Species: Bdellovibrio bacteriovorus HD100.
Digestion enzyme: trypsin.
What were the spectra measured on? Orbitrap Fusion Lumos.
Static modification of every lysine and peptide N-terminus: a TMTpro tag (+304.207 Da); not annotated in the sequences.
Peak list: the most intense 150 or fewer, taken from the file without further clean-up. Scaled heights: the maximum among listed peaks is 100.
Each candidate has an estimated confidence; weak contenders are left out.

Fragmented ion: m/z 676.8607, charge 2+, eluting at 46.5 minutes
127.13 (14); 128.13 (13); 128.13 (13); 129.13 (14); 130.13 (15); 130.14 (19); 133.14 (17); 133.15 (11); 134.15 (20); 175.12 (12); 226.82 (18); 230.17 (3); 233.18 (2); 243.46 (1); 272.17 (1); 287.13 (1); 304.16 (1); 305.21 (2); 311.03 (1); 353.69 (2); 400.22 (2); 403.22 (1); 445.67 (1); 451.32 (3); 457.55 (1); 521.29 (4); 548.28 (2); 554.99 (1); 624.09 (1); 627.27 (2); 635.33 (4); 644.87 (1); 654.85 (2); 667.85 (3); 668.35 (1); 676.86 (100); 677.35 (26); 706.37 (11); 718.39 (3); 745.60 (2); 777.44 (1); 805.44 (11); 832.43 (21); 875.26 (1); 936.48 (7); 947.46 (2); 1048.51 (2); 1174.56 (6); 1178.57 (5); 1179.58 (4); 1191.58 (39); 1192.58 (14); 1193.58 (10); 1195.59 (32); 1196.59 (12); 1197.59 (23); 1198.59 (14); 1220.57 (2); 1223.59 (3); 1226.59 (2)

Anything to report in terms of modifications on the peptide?
Modifications to report: none.

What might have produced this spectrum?
TDNAVMIER
Conf.: 99%

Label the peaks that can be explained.
mz,ion
676.86,parent(2+)
832.43,y7
134.15,reporter ion
130.14,reporter ion
133.14,reporter ion
130.13,reporter ion
129.13,reporter ion
127.13,reporter ion
128.13,reporter ion
128.13,reporter ion
175.12,y1
133.15,reporter ion
706.37,b4
805.44,b5
936.48,b6
635.33,b3
521.29,b2
718.39,y6
667.85,parent-H2O(2+)
947.46,y8
305.21,intact tag
400.22,y3-NH3
548.28,y4
287.13,y2-NH3
668.35,parent-H2O(2+) isotope
304.16,y2

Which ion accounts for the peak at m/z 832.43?
At m/z 832.43: y7, corresponding to the last 7 residues (NAVMIER), charge 1+.

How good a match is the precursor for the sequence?
m/z (calc) = 676.8618; error = -1.6 ppm.

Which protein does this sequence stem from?
Endonuclease III (nth, Q6MQ89), residues 166 to 174.